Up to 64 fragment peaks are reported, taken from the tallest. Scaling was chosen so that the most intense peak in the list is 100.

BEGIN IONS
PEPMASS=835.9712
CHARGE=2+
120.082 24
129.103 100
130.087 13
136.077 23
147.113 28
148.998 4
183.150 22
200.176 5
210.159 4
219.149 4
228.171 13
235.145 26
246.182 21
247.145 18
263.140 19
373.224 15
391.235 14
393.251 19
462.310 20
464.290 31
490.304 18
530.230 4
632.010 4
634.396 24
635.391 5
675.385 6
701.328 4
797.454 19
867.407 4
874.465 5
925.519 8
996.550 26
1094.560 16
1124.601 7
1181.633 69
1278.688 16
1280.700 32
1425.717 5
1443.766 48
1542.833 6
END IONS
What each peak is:
Imm-F	120.082
y1-H2O	129.103
y1-NH3	130.087
Imm-Y	136.077
y1	147.113
a2	200.176
b2-H2O	210.159
int. FV-CO	219.149
b2	228.171
int. VY-CO	235.145
y2	246.182
int. FV	247.145
int. VY	263.140
b3-H2O	373.224
b3	391.235
y3	393.251
a4	462.310
y4	464.290
b4	490.304
y6	634.396
b6	675.385
y7	797.454
y8	925.519
y9	996.550
b10	1094.560
y10	1124.601
y11	1181.633
b12	1278.688
y12	1280.700
y13	1443.766
y14	1542.833
Peptide matches:
#1 KVYVGQAQYGIAFVK (confident)
Calculated monoisotopic mass: 1669.9192 Da | Share of listed intensity explained: 92% | Backbone bonds with an ion: 14 of 14 | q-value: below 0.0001 | Neutral mass: 1669.928 Da

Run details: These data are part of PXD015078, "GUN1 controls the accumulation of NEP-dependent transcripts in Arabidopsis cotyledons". The material is from Arabidopsis thaliana. Sample conditions: strain: Col-0; genotype: wild type; material: seedlings (cotyledons); treatment: lincomycin; time: 6 days after sowing; extract: soluble protein fraction. Proteins were cut into peptides with trypsin. The instrument in this experiment was Q Exactive.